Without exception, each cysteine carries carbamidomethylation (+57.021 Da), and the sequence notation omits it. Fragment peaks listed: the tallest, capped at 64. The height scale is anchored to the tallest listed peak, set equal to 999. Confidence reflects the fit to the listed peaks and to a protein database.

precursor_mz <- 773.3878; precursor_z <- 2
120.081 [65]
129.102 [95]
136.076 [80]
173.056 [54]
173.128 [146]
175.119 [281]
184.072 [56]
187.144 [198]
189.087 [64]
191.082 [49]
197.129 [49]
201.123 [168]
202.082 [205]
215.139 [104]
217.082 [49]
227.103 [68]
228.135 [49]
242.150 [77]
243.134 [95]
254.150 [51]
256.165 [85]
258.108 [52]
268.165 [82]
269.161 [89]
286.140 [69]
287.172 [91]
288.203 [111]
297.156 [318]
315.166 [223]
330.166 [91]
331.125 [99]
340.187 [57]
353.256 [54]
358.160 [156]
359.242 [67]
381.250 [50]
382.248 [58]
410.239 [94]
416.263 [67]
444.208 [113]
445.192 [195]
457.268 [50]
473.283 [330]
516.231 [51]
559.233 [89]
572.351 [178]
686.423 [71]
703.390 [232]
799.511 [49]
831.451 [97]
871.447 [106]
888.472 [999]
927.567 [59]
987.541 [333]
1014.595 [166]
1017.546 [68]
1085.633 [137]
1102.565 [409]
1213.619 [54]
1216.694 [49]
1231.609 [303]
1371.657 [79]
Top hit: [+43.0058]-ASLEDVGQMVGQIR
Posterior probability: 0.99
PTMs: carbamylation on the N-terminus | Formula: C63H108N20O23S | Monoisotopic mass: 1544.7617 Da | Mass error: -0.4 ppm | Protein: Pyrin (MEFV, O15553) | Protein positions: 482-495 | Protein's organism: Homo sapiens
Ion assignments: 888.472: y8, 1102.565: y10, 987.541: y9, 473.283: y4, 297.156: b3-H2O, 1231.609: y11, 175.119: y1, 703.390: y6, 315.166: b3, 202.082: b2, 445.192: internal SLED, 572.351: y5, 201.123: internal SL, 358.160: internal LED, 173.128: internal SL-CO, 444.208: b4, 288.203: y2, 871.447: y8-NH3, 215.139: internal LE-CO, 831.451: y7, 243.134: internal LE, 330.166: internal SLE, 287.172: a3, 559.233: b5, 1371.657: b13, 242.150: internal QI, 416.263: y3, 184.072: b2-H2O

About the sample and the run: The sample is from Homo sapiens. Peptide fragmentation: HCD.